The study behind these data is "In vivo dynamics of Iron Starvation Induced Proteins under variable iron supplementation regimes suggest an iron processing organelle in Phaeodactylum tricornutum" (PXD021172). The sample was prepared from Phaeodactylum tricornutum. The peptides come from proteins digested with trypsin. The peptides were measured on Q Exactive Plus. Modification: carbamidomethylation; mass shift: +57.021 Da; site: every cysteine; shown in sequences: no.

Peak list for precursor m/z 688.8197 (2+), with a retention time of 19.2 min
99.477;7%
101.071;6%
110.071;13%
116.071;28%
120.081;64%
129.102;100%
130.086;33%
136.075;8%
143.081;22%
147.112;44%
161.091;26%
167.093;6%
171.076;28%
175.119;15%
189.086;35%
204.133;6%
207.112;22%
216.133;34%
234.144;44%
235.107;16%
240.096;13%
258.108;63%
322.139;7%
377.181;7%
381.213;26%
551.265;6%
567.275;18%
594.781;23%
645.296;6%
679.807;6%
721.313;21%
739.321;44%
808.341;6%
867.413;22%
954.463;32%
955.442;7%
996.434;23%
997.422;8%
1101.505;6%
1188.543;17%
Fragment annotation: imm(F) (120.081), y1-H2O (129.102), y1-NH3 (130.086), y1 (147.112), a2 (161.091), b2-H2O (171.076), b2 (189.086), internal-SF-CO (207.112), y2-H2O (216.133), y2 (234.144), internal-SF (235.107), b3-H2O (258.108), internal-SFS (322.139), y3 (381.213), y10^2 (551.265), y5 (567.275), y11^2 (594.781), y12^2 (645.296), parent-H2O^2 (679.807), y7-H2O (721.313), y7 (739.321), y8 (867.413), y9 (954.463), b10 (996.434), y10 (1101.505), y11 (1188.543)
Ranked matches: {"STSFSKGDADFSK": "99%"}
Modified residues: none
Chemical formula: C59H89N15O23
Theoretical neutral mass: 1375.6256 Da
Matched intensity: 83%
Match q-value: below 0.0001
Protein match: Uncharacterized protein (PTTT1_LOCUS39312, A0A8J9TIT4)
Protein's organism: Phaeodactylum tricornutum
Measured neutral mass: 1375.625 Da
Residues the ladder does not order: G7-D8, A9-D10